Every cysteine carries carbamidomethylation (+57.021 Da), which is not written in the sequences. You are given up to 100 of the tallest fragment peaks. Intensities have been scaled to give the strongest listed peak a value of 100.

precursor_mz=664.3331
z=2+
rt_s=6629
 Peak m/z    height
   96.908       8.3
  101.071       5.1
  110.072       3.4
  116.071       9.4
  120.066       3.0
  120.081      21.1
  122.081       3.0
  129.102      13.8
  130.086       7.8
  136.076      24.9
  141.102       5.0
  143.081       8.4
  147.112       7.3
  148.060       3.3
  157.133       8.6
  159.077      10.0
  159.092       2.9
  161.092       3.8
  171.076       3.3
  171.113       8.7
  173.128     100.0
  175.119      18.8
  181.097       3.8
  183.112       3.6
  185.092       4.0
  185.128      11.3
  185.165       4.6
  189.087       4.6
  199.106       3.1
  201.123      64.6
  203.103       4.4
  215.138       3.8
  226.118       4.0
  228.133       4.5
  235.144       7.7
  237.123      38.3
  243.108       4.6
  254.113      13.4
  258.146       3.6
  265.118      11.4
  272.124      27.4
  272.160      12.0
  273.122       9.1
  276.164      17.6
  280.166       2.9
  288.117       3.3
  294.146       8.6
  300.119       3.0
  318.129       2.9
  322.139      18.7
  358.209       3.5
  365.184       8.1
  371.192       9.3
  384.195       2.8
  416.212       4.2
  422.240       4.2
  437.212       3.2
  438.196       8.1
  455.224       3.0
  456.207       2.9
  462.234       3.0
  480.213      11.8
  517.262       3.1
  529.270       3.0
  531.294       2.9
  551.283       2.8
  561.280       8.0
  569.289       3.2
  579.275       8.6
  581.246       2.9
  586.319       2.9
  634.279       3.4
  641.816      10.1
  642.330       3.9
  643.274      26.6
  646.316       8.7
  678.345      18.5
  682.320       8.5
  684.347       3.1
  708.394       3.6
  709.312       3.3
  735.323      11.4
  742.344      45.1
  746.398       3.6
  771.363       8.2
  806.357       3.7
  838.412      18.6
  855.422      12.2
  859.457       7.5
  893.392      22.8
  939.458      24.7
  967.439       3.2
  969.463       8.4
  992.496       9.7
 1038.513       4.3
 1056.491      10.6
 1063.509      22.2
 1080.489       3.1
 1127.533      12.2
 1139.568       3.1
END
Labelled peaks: 147.112 -> y1 +K, 294.146 -> y2 +M[+15.9949], 365.184 -> y3 +A, 480.213 -> y4 +D, 643.274 -> y5 +Y, 742.344 -> y6 +V, 855.422 -> y7 +I, 969.463 -> y8 +N, 1056.491 -> y9 +S, 1127.533 -> y10 +A, 201.123 -> b2 +SL, 272.160 -> b3 +A, 586.319 -> b6 +SNI, 129.102 -> y1-H2O, 130.086 -> y1-NH3, 416.212 -> y4-CH4SO, 579.275 -> y5-CH4SO, 678.345 -> y6-CH4SO, 838.412 -> y7-NH3, 992.496 -> y9-CH4SO, 183.112 -> b2-H2O, 455.224 -> b5-H2O, 456.207 -> b5-NH3, 569.289 -> b6-NH3, 173.128 -> a2, 136.076 -> Y immonium
Interpretation: SLASNIVYDAM[+15.9949]K
Estimated confidence: 0.99
Alternatives: n/a
PTMs: oxidation on M11 | Theoretical neutral mass: 1326.6490 Da | Share of listed intensity explained: 45% | Backbone bonds with an ion: 10 of 11 | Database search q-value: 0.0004 | Precursor neutral mass: 1326.652 Da
Further peaks fit a co-eluting peptide: STTVTGVEMFQK, charge 2, m/z 664.33; its peaks: 189.087 -> b2, 422.240 -> y3, 682.320 -> y5, 939.458 -> y8, 1139.568 -> y10

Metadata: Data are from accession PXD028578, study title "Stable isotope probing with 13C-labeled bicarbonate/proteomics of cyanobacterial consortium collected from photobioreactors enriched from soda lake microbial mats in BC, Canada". Derived from Phormidium sp. OSCR. Recorded for this sample: material: cell pellet; treatment: 13C-bicarbonate (2% 13C); setting: stirred photobioreactor, 16:8 h light:dark. Digestion protease: trypsin. Note that the data were acquired on Q Exactive with HCD fragmentation.